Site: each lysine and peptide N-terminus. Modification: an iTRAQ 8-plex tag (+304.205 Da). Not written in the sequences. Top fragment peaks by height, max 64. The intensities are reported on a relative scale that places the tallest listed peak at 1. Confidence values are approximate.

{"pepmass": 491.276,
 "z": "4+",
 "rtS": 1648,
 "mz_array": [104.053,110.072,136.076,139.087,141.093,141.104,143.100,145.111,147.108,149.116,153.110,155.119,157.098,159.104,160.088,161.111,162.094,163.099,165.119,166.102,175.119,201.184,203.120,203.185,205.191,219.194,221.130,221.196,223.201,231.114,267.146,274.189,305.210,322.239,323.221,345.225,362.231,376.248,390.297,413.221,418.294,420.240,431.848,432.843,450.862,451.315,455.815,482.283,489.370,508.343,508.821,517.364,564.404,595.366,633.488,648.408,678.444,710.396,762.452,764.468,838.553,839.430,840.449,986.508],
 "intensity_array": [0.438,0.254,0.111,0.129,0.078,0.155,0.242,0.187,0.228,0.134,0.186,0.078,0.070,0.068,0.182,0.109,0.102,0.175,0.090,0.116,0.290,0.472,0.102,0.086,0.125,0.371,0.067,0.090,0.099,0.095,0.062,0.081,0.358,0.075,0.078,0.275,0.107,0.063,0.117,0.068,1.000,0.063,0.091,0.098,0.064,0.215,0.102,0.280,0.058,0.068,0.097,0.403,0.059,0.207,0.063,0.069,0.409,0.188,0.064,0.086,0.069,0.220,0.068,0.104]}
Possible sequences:
* LVMNLTFEDIHAVR (99%)
Modified residues: only the fixed ones; Monoisotopic mass: 1961.0711 Da; Share of listed intensity explained: 43%; From protein: Cellular retinoic acid-binding protein 1 (A0A3Q1GP87); Protein positions: 114-127; Neutral mass: 1961.075 Da; Stretches of unproven order: L5-T6
What each peak is:
m/z 418.294: b1
m/z 104.053: M immonium
m/z 517.364: b2
m/z 305.210: whole tag
m/z 175.119: y1
m/z 482.283: y4
m/z 345.225: y3
m/z 110.072: H immonium
m/z 839.430: y7
m/z 595.366: y5
m/z 710.396: y6
m/z 390.297: a1
m/z 986.508: y8
m/z 274.189: y2
m/z 648.408: b3
m/z 762.452: b4
m/z 489.370: a2

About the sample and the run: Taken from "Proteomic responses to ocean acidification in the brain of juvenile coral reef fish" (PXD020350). Sample origin: Acanthochromis polyacanthus. Sample conditions: material: whole brain; time: juvenile, 5 weeks old; extract: protein, tryptic peptides, SCX fractionated; mixed channels: control and elevated CO2 (short-term, long-term, inter-generational) for sensitive and tolerant parental phenotypes. Proteins were subjected to digestion with trypsin. Mass spectrometer: Q Exactive HF.